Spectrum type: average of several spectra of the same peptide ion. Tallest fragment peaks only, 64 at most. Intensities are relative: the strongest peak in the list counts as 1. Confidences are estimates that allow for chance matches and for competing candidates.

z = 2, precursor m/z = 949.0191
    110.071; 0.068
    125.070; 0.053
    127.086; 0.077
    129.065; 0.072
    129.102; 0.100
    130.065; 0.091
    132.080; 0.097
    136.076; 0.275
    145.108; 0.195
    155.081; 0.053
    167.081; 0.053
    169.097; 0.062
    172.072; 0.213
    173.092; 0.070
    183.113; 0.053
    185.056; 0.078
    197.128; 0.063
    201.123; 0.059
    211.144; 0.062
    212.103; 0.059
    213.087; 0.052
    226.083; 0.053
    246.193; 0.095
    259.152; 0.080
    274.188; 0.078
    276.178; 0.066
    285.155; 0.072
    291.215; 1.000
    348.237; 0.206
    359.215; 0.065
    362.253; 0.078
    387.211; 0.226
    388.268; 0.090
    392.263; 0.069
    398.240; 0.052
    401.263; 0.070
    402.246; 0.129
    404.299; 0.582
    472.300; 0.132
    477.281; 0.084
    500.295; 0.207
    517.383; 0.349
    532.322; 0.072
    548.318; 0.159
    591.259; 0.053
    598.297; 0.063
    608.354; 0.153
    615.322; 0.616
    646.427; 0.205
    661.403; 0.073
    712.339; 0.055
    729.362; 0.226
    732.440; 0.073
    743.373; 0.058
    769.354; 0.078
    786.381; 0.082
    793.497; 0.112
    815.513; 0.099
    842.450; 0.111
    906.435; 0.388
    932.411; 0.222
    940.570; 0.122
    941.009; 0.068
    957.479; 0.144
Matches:
#1 (+144.10)-NQLDNLDFFELLK(+144.10): firm, 99%
Intensity explained: 51%; Order taken from the database: none
Matched peaks:
  145.108 intact tag
  259.152 b1
  274.188 y1-NH3
  291.215 y1
  359.215 a2
  387.211 b2
  404.299 y2
  472.300 a3
  500.295 b3
  517.383 y3
  598.297 b4-NH3
  615.322 b4
  646.427 y4
  712.339 b5-NH3
  729.362 b5
  793.497 y5
  842.450 b6
  940.570 y6
  957.479 b7

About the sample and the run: The analysed material came from Plasmodium falciparum. Fragmentation: HCD.